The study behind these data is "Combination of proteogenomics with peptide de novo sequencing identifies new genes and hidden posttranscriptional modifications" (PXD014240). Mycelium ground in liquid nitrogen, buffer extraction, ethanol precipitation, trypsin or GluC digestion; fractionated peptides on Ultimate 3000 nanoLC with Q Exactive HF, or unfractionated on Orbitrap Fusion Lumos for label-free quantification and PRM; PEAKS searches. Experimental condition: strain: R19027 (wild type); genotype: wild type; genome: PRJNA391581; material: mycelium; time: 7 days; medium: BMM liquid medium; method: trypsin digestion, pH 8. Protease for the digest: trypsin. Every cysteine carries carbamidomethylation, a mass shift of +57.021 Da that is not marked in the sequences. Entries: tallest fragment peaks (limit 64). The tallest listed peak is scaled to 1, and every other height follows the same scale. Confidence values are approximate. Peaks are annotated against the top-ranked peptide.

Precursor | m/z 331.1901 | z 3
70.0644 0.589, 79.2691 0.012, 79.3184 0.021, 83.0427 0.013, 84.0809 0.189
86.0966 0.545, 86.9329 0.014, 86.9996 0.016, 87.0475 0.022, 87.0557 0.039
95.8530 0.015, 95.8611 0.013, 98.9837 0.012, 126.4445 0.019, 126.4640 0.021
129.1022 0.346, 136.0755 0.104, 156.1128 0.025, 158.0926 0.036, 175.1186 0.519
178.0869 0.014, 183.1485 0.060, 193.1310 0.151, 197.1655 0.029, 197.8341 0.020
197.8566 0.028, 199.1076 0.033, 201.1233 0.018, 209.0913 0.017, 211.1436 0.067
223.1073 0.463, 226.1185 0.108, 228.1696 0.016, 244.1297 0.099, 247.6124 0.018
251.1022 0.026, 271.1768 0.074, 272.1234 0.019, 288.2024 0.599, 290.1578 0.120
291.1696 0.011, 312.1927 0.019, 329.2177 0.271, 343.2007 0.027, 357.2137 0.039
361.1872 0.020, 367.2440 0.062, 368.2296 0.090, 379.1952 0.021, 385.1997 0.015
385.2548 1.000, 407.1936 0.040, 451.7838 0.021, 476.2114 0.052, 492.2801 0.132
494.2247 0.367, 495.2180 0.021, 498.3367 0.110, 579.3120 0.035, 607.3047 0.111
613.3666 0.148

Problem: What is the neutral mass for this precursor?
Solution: Multiplying (m/z − 1.00728) by 3 gives a neutral mass of 990.548 Da.

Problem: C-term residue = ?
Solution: Residue: arginine (R).

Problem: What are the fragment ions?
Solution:
- y1 +R, 175.12
- y2 +L, 288.20
- y3 +P, 385.25
- y3^2, 193.13
- y4 +L, 498.34
- y5 +D, 613.37
- b2 +SY, 251.10
- b3 +K, 379.20
- b4 +D, 494.22
- b4^2, 247.61
- b5 +L, 607.30
- y1-17, 158.09
- y2-17, 271.18
- y3-18, 367.24
- y3-17, 368.23
- b3-18, 361.19
- b4-18, 476.21
- a2, 223.11
- a5, 579.31
- int(LP-28), 183.15
- int(LP), 211.14
- int(KD), 244.13
- int(KDL), 357.21
- int(YKD), 407.19
- imm(P), 70.06
- imm(K-17), 84.08
- imm(L/I), 86.10
- imm(Y), 136.08

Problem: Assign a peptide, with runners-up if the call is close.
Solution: SYKDLPLR [secure]